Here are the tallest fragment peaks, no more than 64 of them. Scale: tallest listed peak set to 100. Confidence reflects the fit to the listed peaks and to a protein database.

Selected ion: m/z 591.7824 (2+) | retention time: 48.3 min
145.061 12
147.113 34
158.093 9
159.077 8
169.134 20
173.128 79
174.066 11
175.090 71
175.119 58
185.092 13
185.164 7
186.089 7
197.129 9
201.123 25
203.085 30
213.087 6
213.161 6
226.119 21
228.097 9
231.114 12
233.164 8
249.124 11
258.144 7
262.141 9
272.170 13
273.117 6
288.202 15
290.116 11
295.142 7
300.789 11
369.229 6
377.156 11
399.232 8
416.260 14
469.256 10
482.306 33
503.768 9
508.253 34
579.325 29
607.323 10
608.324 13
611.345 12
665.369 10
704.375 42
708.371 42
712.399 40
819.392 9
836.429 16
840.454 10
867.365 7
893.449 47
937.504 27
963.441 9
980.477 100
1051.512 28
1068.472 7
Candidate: MASGQEYQIR
Match confidence: confident
Formula: C49H79N15O17S; Intensity explained: 47%; Bond coverage: 9 of 9; Residues whose order the peaks leave open: none
Peak labels: int SG (145.061), y1-NH3 (158.093), int AS (159.077), a2 (175.090), y1 (175.119), int GQ (186.089), b2 (203.085), int SGQ (273.117), y2 (288.202), b3 (290.116), y3-NH3 (399.232), y3 (416.260), y4 (579.325), y5 (708.371), y6-NH3 (819.392), y6 (836.429), y7 (893.449), y8-NH3 (963.441), y8 (980.477), y9 (1051.512)

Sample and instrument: Organism of origin: Rattus norvegicus. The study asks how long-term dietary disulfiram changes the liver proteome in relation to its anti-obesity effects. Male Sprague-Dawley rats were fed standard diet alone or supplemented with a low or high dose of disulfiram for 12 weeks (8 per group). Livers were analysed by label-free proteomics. Experimental condition: strain: Sprague-Dawley; material: liver; treatment: disulfiram; dose: 100 mg/kg body weight; medium: standard diet; time: 12 weeks. Peptides were produced with trypsin as the protease. Instrument: Q Exactive; fragmentation: HCD.